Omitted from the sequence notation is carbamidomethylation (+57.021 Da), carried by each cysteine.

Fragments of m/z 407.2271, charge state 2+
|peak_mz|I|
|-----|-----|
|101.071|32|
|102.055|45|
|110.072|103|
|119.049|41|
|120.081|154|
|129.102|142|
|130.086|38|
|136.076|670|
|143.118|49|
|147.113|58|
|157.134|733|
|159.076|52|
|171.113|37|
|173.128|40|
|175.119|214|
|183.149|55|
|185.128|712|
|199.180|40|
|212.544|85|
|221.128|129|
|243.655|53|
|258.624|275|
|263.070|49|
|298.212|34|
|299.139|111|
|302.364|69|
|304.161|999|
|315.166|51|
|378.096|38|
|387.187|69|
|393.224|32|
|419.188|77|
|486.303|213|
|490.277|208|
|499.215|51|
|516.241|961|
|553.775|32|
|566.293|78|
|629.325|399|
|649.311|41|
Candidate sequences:
1. ALLPDER [0.98]
Elemental formula: C35H60N10O12
Monoisotopic mass: 812.4392 Da
Bonds covered: 5 of 6
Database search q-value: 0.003
Precursor neutral mass: 812.440 Da
Specificity: one end was not made by the enzyme
Order not shown by the fragments: A1-L2
Peak assignments: 102.055 -> E immonium; 157.134 -> a2; 175.119 -> y1; 185.128 -> b2; 258.624 -> y4^2+; 298.212 -> b3; 304.161 -> y2; 315.166 -> y5^2+; 419.188 -> y3; 499.215 -> y4-NH3; 516.241 -> y4; 629.325 -> y5

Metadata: Taxonomy: Legionella pneumophila. The proteins were cleaved with trypsin. Instrument = Q Exactive; fragmentation = HCD.